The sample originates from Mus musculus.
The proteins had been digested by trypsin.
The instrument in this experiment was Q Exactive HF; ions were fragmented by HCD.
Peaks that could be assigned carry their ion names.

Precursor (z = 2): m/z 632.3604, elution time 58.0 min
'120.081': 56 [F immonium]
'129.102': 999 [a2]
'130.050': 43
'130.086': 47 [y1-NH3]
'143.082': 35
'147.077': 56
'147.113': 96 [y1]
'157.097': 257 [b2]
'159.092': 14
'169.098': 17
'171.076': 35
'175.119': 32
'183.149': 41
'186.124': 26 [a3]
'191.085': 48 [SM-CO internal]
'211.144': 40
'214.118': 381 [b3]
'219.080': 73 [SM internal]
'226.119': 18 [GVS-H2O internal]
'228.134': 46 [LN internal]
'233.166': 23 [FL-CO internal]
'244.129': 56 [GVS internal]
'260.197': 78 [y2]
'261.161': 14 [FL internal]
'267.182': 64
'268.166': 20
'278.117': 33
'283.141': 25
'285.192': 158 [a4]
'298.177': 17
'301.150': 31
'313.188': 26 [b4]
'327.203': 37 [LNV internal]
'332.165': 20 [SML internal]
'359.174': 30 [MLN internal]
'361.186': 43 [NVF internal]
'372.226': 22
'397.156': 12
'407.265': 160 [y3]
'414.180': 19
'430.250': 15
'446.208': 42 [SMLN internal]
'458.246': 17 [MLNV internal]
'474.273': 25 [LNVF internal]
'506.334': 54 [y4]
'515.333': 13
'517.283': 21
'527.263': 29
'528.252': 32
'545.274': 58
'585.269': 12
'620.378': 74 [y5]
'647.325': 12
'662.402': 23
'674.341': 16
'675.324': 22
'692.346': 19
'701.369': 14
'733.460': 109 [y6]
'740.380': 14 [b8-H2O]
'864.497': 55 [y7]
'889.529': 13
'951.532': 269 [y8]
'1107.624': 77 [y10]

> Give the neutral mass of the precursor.
1262.706 Da, which is the difference m/z − 1.00728 multiplied by 2.

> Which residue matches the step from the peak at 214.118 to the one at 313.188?
The residue matching the gap of 99.070 is valine (V), residue mass 99.068.

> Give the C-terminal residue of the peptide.
The residue is lysine (K).

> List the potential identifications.
1. GVGVSMLNVFLK (99%)

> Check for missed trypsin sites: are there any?
Zero missed sites.

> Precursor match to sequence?
The calculated m/z is 632.3601, so the error is +0.4 ppm.

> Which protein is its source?
Cytochrome c oxidase subunit 6A1, mitochondrial (Cox6a1, P43024), residues 51 to 62.

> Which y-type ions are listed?
y1, y2, y3, y4, y5, y6, y7, y8 and y10.